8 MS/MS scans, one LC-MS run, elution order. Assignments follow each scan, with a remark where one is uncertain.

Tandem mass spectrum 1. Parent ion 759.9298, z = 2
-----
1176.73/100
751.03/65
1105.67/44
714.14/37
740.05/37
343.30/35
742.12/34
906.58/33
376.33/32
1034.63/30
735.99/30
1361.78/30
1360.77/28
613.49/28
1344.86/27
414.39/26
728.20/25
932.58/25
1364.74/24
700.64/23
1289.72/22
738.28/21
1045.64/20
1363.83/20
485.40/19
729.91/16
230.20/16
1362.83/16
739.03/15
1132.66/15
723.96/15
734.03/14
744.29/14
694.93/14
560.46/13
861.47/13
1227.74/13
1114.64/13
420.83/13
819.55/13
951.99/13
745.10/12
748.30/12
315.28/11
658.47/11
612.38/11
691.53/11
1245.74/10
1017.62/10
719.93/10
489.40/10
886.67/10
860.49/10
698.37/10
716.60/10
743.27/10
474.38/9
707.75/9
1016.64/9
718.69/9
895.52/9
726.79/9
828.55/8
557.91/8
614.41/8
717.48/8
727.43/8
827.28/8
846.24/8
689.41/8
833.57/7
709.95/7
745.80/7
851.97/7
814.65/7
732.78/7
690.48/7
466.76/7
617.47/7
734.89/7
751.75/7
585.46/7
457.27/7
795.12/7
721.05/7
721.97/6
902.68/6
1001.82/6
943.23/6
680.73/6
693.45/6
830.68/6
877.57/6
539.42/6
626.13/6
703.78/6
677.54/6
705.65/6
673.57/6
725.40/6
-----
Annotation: {"1176.73": "y11", "751.03": "parent-H2O²⁺", "1105.67": "y10", "343.30": "b1", "1034.63": "y9", "1344.86": "b11", "414.39": "b2", "932.58": "b7", "1045.64": "b8", "485.40": "b3", "1132.66": "b9", "861.47": "b6", "1227.74": "b10-H2O", "1114.64": "b9-H2O", "315.28": "a1", "658.47": "y6", "1245.74": "b10", "1017.62": "y9-NH3 or a8", "474.38": "y4", "1016.64": "y9-H2O", "614.41": "b4", "833.57": "a6", "673.57": "a5"}
Peptide call: (+229.16)-LAAQ(+0.98)SC(+57.02)ALSLVR
Assignment confidence: 0.25
Other possibilities: something unlisted, 0.75
Precursor neutral mass: 1517.845 Da

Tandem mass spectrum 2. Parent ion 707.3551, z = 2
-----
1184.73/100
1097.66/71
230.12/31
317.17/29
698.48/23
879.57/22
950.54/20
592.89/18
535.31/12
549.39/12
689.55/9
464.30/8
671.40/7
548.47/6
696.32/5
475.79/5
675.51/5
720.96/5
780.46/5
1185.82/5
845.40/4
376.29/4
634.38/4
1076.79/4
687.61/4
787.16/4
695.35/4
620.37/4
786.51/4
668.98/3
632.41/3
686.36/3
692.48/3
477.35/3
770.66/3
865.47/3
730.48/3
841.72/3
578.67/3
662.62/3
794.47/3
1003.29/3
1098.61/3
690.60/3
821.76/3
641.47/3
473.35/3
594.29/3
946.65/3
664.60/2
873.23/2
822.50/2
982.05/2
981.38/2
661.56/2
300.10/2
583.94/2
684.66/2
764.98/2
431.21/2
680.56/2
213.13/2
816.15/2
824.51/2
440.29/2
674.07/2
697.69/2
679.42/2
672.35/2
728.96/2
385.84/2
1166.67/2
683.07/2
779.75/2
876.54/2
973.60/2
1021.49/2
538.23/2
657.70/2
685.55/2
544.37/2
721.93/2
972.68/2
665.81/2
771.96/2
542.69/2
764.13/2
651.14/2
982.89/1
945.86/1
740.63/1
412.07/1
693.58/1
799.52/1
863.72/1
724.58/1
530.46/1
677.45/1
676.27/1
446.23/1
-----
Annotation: {"1184.73": "b9", "1097.66": "b8", "230.12": "y2", "317.17": "y3", "698.48": "parent-H2O²⁺", "879.57": "b6", "950.54": "b7", "535.31": "y5", "549.39": "b3", "464.30": "y4", "780.46": "b5", "1185.82": "b9 M+1", "634.38": "y6", "620.37": "b4", "865.47": "y8", "794.47": "y7", "1098.61": "b8 M+1", "300.10": "y3-NH3", "213.13": "y2-NH3"}
Peptide call: (+229.16)-YGVAC(+57.02)VAFSPN
Assignment confidence: 0.99
PTMs: a TMT 6/10/11-plex tag on the N-terminus and carbamidomethylation on C5 | Error: -0.3 ppm | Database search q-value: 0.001 | Protein match: WD repeat-containing protein 62 (WDR62, O43379) | Protein positions: 156-166 | Taxon: Homo sapiens | Precursor neutral mass: 1412.696 Da

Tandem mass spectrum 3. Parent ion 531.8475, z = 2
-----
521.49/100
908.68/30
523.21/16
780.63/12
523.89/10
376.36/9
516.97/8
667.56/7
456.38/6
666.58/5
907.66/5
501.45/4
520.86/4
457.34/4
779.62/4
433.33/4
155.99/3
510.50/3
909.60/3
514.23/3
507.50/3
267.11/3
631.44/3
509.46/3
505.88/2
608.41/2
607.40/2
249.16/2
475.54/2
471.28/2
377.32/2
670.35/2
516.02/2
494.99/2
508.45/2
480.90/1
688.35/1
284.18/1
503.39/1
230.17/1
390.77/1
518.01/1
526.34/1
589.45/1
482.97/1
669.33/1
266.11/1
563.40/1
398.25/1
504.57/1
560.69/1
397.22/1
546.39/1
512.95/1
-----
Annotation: {"523.21": "parent-H2O²⁺", "456.38": "b2", "666.58": "b4", "907.66": "b6", "779.62": "b5", "155.99": "y1", "267.11": "y2-NH3", "607.40": "y5"}
Peptide call: (+229.16)-LIPILQH
Assignment confidence: 0.40
Other possibilities: (+229.16)-IIPILQH, 0.40; something unlisted, 0.20
The I/L forms fit the peaks equally well.
Precursor neutral mass: 1061.680 Da

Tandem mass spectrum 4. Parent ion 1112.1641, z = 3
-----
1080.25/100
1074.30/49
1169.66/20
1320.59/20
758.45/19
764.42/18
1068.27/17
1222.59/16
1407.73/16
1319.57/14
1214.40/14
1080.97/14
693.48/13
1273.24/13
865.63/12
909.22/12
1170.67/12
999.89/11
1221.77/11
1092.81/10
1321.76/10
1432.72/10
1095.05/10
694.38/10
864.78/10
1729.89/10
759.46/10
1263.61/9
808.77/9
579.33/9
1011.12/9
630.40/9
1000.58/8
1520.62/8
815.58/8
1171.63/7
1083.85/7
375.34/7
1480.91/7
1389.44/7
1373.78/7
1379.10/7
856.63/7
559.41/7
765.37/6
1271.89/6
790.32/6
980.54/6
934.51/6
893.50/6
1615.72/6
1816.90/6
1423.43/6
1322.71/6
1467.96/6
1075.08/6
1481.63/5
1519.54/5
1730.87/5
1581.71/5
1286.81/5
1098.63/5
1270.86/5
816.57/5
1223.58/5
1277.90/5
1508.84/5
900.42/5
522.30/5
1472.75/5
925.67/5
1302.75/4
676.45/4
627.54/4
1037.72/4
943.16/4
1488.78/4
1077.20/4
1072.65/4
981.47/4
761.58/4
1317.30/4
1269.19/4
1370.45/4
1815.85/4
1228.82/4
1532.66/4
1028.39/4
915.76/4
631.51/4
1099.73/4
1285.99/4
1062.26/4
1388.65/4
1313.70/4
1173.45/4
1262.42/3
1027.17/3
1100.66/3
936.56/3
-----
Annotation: {"1074.30": "y20-H2O²⁺", "1169.66": "b10", "758.45": "b5", "764.42": "y7", "1319.57": "y12", "693.48": "y6", "1170.67": "b10 M+1", "1221.77": "b22²⁺", "1432.72": "y13", "759.46": "b5 M+1", "579.33": "y5", "630.40": "b4", "815.58": "b6", "375.34": "y3", "559.41": "b3", "765.37": "y7 M+1", "980.54": "y9", "893.50": "y8", "1098.63": "b9", "816.57": "b6 M+1", "522.30": "y4", "1488.78": "y29²⁺", "981.47": "y9 M+1", "1815.85": "b16", "631.51": "b4 M+1", "1099.73": "b9 M+1", "1388.65": "y27²⁺"}
Peptide call: (+229.16)-ESLAQGPDAATTDELSSLGS(+79.97)DSEANGFAER
Assignment confidence: 0.75
Other possibilities: (+229.16)-ESLAQGPDAATTDELSSLGSDS(+79.97)EANGFAER, 0.10; (+229.16)-ESLAQGPDAATTDELSS(+79.97)LGSDSEANGFAER, 0.10
Same sequence; the site is what is uncertain.
Protein match: TBC1 domain family member 10A (TBC1D10A, Q9BXI6) | Protein positions: 24-53 | Taxon: Homo sapiens | Precursor neutral mass: 3333.470 Da

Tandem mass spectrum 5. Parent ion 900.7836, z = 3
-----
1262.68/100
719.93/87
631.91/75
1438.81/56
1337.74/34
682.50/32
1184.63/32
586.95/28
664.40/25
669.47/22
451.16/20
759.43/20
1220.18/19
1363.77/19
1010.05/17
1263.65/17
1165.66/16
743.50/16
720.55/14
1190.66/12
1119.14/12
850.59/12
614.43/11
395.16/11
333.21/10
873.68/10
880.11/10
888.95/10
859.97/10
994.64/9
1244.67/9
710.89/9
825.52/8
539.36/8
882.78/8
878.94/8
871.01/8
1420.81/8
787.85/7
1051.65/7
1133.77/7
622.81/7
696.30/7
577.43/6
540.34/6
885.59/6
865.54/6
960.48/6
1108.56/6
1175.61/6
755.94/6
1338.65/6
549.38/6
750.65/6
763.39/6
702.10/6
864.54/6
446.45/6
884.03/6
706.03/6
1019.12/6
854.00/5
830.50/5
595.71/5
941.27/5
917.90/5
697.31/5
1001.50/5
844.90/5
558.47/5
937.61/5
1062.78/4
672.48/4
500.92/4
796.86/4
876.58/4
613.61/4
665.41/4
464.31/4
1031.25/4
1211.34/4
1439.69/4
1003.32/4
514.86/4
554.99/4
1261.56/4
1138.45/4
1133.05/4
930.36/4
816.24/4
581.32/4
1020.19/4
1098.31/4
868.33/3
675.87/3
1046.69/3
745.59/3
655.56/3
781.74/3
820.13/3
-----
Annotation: {"1262.68": "y14", "719.93": "b12²⁺", "631.91": "y14²⁺", "1438.81": "b12", "1337.74": "b11", "682.50": "y15²⁺", "1184.63": "b23²⁺", "664.40": "y6", "669.47": "b11²⁺", "759.43": "b13-H2O²⁺", "1220.18": "b24²⁺", "1363.77": "y15", "1010.05": "b20-H2O²⁺", "1165.66": "y13", "743.50": "b5", "1190.66": "b10", "1119.14": "b22-H2O²⁺", "850.59": "y8", "614.43": "b4", "333.21": "y3", "873.68": "b17-H2O²⁺", "994.64": "y10", "1244.67": "y14-H2O", "825.52": "b15²⁺", "882.78": "b17²⁺", "1420.81": "b12-H2O", "1051.65": "y11", "1133.77": "b9", "577.43": "y5", "1108.56": "y12", "755.94": "y16²⁺", "1338.65": "b11 M+1", "763.39": "y7", "446.45": "y4", "1019.12": "b20²⁺", "854.00": "b16²⁺", "830.50": "b6", "937.61": "y9", "665.41": "y6 M+1", "1439.69": "b12 M+1"}
Peptide call: (+229.16)-ATLVESSTS(+27.99)GFTPGGGGSSVSMIASR
Assignment confidence: 0.30
Other possibilities: (+229.16)-ATLVESST(+27.99)SGFTPGGGGSSVSMIASR, 0.30; (+229.16)-ATLVESS(+27.99)TSGFTPGGGGSSVSMIASR, 0.20; something unlisted, 0.20
Same sequence; the site is what is uncertain.
Protein match: Nuclear autoantigenic sperm protein (NASP, P49321) | Protein positions: 672-697 | Taxon: Homo sapiens | Precursor neutral mass: 2699.329 Da

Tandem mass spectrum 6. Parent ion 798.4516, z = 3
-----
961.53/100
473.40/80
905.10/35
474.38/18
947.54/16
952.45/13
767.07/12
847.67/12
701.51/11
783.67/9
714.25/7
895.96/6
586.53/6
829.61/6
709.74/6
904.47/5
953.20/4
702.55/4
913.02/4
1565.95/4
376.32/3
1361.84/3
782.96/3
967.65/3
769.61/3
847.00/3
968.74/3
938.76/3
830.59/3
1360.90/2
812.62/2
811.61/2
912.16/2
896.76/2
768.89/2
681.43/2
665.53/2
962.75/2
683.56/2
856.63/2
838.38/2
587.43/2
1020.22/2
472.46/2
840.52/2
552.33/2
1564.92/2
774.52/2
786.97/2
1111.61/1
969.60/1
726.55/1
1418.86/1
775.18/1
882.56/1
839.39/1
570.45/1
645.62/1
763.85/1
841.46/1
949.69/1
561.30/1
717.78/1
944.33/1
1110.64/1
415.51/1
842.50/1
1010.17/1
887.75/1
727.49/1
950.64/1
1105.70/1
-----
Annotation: {"473.40": "y2", "474.38": "y2 M+1", "952.45": "b18-H2O²⁺ or b18-NH3²⁺", "701.51": "y4", "714.25": "y11²⁺", "586.53": "y3", "829.61": "y5", "709.74": "b14²⁺", "904.47": "b17²⁺", "702.55": "y4 M+1", "1565.95": "y13-NH3", "376.32": "y1", "967.65": "b9", "830.59": "y5 M+1", "1360.90": "b13", "812.62": "y5-NH3", "587.43": "y3 M+1"}
Peptide call: EILTLLQGVHQGAGFQDIPK(+229.16)
Assignment confidence: 0.99
PTMs: a TMT 6/10/11-plex tag on K20 | Error: +0.5 ppm | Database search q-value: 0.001 | Protein match: Translin (TSN, Q15631) | Protein positions: 37-56 | Taxon: Homo sapiens | Precursor neutral mass: 2392.333 Da

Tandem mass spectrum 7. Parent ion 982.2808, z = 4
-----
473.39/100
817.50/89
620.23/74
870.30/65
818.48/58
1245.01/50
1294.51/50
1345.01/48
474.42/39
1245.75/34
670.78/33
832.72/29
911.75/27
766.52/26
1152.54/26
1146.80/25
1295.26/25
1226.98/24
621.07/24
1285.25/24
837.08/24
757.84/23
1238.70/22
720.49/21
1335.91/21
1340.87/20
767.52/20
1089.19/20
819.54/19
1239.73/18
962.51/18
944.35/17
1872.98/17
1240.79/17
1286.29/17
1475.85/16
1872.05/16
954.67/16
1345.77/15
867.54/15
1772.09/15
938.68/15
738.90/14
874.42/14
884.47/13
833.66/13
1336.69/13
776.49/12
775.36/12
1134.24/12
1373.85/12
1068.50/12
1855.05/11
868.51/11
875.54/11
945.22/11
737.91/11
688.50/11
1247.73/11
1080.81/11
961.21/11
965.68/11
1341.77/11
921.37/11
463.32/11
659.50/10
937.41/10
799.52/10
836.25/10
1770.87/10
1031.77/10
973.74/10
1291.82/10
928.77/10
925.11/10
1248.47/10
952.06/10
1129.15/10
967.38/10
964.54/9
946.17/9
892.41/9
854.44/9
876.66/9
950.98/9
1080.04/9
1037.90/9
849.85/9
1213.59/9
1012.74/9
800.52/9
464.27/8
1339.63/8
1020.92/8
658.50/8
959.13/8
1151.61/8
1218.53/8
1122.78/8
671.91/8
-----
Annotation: {"473.39": "y2", "817.50": "b6", "620.23": "y10²⁺", "818.48": "b6 M+1", "474.42": "y2 M+1", "1245.75": "b10", "670.78": "y11²⁺", "1238.70": "y10", "1340.87": "y24²⁺", "1239.73": "y10 M+1", "874.42": "y6", "775.36": "y5", "1373.85": "b11", "688.50": "y4", "659.50": "b4", "799.52": "b6-H2O", "973.74": "y7", "1080.04": "b19²⁺", "1020.92": "y18²⁺"}
Peptide call: (+229.16)-NVSESAPPSFQTPVNTVSSTNLVTPPAVVSSQPK(+229.16) picked at isotope +1
Assignment confidence: 0.75
Other possibilities: (+229.16)-NVSESAPPSFQTPVNTVSSTN(+0.98)LVTPPAVVSSQPK(+229.16), 0.10; something unlisted, 0.15
The 1 Da shift has two readings: isotope or deamidation.
Protein match: Activating transcription factor 7-interacting protein 1 (ATF7IP, Q6VMQ6) | Protein positions: 704-737 | Taxon: Homo sapiens | Precursor neutral mass: 3925.094 Da (M+1 peak)

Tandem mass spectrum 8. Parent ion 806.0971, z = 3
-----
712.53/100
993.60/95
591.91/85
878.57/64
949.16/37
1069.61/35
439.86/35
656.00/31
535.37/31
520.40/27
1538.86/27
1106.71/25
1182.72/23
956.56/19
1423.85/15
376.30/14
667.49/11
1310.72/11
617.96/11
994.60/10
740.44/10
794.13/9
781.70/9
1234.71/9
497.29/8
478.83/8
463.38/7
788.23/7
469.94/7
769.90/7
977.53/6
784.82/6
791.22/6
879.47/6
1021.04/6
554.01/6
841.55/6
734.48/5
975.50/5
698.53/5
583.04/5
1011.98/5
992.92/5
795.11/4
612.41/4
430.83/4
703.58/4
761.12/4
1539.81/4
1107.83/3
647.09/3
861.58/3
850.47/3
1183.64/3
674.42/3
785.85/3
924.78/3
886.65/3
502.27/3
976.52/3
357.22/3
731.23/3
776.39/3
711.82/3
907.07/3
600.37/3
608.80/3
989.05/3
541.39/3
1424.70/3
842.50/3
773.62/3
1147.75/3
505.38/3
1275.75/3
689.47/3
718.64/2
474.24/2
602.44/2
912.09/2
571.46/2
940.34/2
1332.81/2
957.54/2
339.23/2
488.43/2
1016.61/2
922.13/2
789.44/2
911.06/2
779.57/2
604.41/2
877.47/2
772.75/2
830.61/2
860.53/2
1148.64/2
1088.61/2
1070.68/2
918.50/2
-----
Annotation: {"712.53": "b11²⁺", "993.60": "y7", "591.91": "b9²⁺", "878.57": "y6", "949.16": "b15²⁺", "1069.61": "b8", "439.86": "y6²⁺", "656.00": "b10²⁺", "535.37": "b8²⁺", "520.40": "y3", "1538.86": "b12", "1106.71": "y8", "1182.72": "b9", "956.56": "b7", "1423.85": "b11", "376.30": "y1", "667.49": "y4", "1310.72": "b10", "617.96": "y9²⁺", "994.60": "y7 M+1", "740.44": "b5", "781.70": "y5", "1234.71": "y9", "463.38": "y2", "977.53": "b16²⁺", "879.47": "y6 M+1", "1021.04": "b17²⁺", "841.55": "b6", "612.41": "b4", "1539.81": "b12 M+1", "1107.83": "y8 M+1", "861.58": "y6-NH3", "1183.64": "b9 M+1", "674.42": "y10²⁺", "541.39": "b3", "1424.70": "b11 M+1", "842.50": "b6 M+1", "957.54": "b7 M+1", "860.53": "y6-H2O", "1070.68": "b8 M+1"}
Peptide call: (+229.16)-D(-18.01)DVAQTDLLQIDPNFGSK(+229.16)
Assignment confidence: 0.45
Other possibilities: (+229.16)-DD(-18.01)VAQTDLLQIDPNFGSK(+229.16), 0.45
Same sequence; the site is what is uncertain.
Protein match: Amino acid transporter heavy chain SLC3A2 (SLC3A2, P08195) | Protein positions: 270-287 | Taxon: Homo sapiens | Precursor neutral mass: 2415.269 Da

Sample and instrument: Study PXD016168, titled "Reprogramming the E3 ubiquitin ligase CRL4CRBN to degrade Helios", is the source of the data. The sample originates from Homo sapiens. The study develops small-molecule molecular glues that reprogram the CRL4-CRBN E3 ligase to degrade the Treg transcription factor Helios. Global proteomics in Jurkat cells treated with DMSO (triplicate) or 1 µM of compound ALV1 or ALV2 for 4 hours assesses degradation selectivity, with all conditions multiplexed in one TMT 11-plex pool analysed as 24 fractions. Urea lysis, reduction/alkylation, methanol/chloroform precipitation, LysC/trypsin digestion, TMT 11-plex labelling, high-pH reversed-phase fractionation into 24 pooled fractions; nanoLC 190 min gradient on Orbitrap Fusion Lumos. Sample details: run type: fraction series; strain: Jurkat; material: cells; health: T-cell acute lymphoblastic leukemia cell line; time: 4 hours; tmt channels: vehicle (DMSO) x3, ALV1 1 µM, ALV2 1 µM; fraction: 21. Cleaved with trypsin. Measured on Orbitrap Fusion Lumos (CID). Fragment tolerance: 0.5 m/z.